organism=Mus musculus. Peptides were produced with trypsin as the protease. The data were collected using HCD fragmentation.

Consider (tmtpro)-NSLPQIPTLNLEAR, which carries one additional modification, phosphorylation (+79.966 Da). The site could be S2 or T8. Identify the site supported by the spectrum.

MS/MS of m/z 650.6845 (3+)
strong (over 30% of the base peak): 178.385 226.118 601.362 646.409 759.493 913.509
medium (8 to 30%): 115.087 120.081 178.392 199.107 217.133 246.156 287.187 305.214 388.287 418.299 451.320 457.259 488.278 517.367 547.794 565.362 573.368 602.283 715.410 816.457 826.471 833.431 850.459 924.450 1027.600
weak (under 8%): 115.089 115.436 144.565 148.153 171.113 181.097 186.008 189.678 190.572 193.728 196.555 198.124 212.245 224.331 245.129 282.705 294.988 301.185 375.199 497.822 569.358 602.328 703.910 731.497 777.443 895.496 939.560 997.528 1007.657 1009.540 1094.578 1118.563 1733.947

The site is S2, and the peptide is written (tmtpro)-NS(ph)LPQIPTLNLEAR. A fit to y7 at 816.457, y8 at 913.509 and b5 at 924.450 is obtained with S2 and not with T8.

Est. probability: 0.99
Fragment annotation: 246.156 [y2], 375.199 [y3], 488.278 [y4], 602.328 [y5], 715.410 [y6], 816.457 [y7], 913.509 [y8], 457.259 [y8++], 924.450 [b5], 895.496 [y8-H2O], 601.362 [b3-H3PO4], 826.471 [b5-H3PO4], 939.560 [b6-H3PO4], 305.214 [whole tag]